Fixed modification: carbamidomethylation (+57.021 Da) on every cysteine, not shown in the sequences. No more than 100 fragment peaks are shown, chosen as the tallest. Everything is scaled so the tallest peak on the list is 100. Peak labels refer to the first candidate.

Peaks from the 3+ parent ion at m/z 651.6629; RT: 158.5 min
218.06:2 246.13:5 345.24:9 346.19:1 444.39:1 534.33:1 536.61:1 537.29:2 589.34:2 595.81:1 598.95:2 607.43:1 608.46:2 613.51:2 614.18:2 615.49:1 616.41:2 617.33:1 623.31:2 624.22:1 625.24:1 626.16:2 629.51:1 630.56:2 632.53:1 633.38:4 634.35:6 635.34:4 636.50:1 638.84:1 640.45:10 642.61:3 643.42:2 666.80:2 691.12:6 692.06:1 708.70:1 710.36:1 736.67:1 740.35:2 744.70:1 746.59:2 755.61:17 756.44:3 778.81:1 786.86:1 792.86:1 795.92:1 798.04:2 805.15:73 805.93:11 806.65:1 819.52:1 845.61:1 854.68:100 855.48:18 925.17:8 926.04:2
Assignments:
y15++: 854.68
y14++: 805.15
y13++ or b13++: 755.61
b3: 345.24
y12++: 691.12
b2: 246.13
a2: 218.06
b6-H2O: 626.16
y10++: 598.95
Assignment: NMVVEALEEVEEHLGVR
Posterior probability: 99%
Elemental formula: C83H137N23O29S
Calculated mass: 1951.9673 Da
Intensity explained: 64%
Bonds covered: 4 of 16
Neutral mass: 1951.967 Da

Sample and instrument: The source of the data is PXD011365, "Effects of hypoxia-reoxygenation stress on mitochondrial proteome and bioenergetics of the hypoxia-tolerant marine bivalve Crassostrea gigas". The material is from Magallana gigas. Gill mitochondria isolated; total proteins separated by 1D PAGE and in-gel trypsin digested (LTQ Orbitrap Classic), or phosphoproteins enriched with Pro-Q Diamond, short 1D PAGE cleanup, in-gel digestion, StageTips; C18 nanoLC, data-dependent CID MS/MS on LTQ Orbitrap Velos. The sample: material: gill mitochondria; extract: phosphoprotein-enriched mitochondrial proteins. Digestion enzyme: trypsin. Fragmentation used: CID. Fragment tolerance: 0.5 m/z.